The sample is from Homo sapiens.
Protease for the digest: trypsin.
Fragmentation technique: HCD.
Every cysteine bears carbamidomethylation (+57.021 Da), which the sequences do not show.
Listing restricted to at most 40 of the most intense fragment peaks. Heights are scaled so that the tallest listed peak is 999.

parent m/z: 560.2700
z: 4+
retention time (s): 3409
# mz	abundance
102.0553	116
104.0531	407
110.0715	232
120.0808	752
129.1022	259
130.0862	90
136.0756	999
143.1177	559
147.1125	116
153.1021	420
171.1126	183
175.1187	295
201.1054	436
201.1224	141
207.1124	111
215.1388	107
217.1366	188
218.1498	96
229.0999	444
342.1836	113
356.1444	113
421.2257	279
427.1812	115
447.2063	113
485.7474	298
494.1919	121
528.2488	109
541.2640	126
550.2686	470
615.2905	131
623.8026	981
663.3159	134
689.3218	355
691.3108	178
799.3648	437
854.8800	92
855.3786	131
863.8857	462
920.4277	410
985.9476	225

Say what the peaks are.
175.1187 -> y1, 421.2257 -> y6(2+), 485.7474 -> y7(2+), 550.2686 -> y8(2+), 623.8026 -> y9(2+), 689.3218 -> y10(2+), 799.3648 -> y12(2+), 863.8857 -> y13(2+), 920.4277 -> y14(2+), 985.9476 -> y15(2+), 171.1126 -> b2, 541.2640 -> y8-H2O(2+), 615.2905 -> y9-NH3(2+), 854.8800 -> y13-H2O(2+), 855.3786 -> y13-NH3(2+), 153.1021 -> b2-H2O, 143.1177 -> a2, 201.1054 -> int. PM-CO, 229.0999 -> int. PM, 342.1836 -> int. PMI, 528.2488 -> int. PMIEG, 691.3108 -> int. PMIEGY, 102.0553 -> imm(E), 104.0531 -> imm(M), 110.0715 -> imm(H), 120.0808 -> imm(F), 136.0756 -> imm(Y)

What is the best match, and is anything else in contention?
AVPMIEGYMFEEHEMIRR, good, 90%